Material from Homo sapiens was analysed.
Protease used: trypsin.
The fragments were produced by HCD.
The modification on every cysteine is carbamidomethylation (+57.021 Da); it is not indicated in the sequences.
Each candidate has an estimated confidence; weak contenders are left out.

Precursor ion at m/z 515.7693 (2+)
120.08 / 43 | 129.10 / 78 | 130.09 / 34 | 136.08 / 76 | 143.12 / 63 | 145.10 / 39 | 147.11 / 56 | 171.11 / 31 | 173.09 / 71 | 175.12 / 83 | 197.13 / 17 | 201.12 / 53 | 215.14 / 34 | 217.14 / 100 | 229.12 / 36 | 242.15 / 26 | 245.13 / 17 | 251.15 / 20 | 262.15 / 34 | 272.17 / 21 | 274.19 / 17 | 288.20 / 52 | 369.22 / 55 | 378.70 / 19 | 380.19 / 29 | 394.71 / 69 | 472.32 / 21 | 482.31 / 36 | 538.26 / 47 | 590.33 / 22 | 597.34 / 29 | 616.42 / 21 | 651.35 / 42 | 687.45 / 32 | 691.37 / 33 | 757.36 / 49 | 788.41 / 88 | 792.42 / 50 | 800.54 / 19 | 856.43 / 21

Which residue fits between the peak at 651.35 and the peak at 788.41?
The gap comes to 137.06. The residue that fits is histidine (H), residue mass 137.06.

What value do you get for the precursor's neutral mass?
The value is 1029.524 Da, the product of (m/z − 1.00728) and 2.

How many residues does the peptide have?
Its length is 8 residues.

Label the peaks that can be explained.
120.08 Imm-F | 175.12 y1 | 215.14 a2 | 262.15 y2 | 380.19 b3 | 394.71 y6^2 | 538.26 y4 | 651.35 y5 | 788.41 y6

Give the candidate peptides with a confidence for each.
LEHLFESR 0.99

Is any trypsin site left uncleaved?
Missed cleavages: none.